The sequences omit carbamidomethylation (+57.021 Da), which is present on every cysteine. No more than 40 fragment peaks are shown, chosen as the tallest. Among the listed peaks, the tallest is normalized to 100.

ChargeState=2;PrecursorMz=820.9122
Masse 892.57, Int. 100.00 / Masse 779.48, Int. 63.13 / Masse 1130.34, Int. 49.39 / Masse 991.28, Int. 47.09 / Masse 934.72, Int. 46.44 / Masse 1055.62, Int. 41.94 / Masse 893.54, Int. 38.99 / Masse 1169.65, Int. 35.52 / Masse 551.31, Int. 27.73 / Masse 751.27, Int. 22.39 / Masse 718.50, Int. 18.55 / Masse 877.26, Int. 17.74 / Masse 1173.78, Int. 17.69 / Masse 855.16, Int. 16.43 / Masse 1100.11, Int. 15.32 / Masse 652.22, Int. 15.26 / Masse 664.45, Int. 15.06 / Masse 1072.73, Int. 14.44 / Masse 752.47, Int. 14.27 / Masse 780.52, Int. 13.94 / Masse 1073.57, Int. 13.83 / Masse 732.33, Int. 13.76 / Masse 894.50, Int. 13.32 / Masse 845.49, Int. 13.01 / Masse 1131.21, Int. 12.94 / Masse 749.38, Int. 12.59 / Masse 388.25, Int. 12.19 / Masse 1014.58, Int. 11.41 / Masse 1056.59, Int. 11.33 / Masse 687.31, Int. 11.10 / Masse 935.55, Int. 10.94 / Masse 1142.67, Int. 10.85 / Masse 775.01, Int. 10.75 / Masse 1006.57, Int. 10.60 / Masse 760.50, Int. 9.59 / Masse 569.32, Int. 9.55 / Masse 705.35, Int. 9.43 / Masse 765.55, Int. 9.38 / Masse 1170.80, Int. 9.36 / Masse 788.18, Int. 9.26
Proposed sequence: IDNENYIDLYGALK (secure)
Modified residues: none; Formula: C74H113N17O25; Monoisotopic mass: 1639.8094 Da; Precursor mass error: +0.3 ppm; Share of listed intensity explained: 49%; Cleavages seen: 7 of 13; Species: Mesomycoplasma hyopneumoniae
Peak assignments:
388.25: y4
551.31: y5
569.32: b5-NH3
664.45: y6
732.33: b6-NH3
749.38: b6
779.48: y7
780.52: y7 M+1
845.49: b7-NH3
892.57: y8
893.54: y8 M+1
1055.62: y9
1056.59: y9 M+1
1169.65: y10
1170.80: y10 M+1

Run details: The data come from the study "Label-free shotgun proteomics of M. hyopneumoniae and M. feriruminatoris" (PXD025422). Species in the dataset: Mesomycoplasma hyopneumoniae 232 and Mycoplasma feriruminatoris. Conditions of this sample: strain: 232; material: cells; medium: Hayflick medium without glucose with 0.5% sodium pyruvate; time: 48 h growth. The protease here was trypsin. Note that the data were acquired on LTQ Orbitrap Velos with CID fragmentation. The fragment scans are low resolution (about ±0.5 m/z).